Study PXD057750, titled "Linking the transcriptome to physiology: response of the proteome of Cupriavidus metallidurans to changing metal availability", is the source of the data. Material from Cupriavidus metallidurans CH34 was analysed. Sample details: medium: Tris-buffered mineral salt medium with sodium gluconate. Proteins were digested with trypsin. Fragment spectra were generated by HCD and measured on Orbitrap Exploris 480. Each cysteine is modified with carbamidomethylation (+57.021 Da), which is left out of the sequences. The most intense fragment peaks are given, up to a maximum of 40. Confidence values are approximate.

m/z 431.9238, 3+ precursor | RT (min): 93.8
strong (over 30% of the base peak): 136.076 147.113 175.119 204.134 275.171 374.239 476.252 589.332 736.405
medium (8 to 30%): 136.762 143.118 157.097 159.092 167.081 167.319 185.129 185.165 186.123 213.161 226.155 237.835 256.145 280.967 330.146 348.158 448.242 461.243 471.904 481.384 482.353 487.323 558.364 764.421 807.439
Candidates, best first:
#1 KPSYLFALVAGK | confident, 99%
Modifications: none
Molecular formula: C63H100N14O15
Theoretical neutral mass: 1292.7493 Da
Precursor mass error: +0.2 ppm
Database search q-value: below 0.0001
Protein match: Aminopeptidase N (pepN, Q1LQ14)
Observed mass: 1292.750 Da
Fragment annotation:
147.113  y1
204.134  y2
275.171  y3
374.239  y4
487.323  y5
558.364  y6
226.155  b2
157.097  b3++
476.252  b4
589.332  b5
736.405  b6
807.439  b7
186.123  y2-H2O
185.129  int(AL)
185.165  int(LV-CO)
213.161  int(LV)
330.146  int(PSY-H2O)
348.158  int(PSY)
461.243  int(PSYL)
136.076  Imm-Y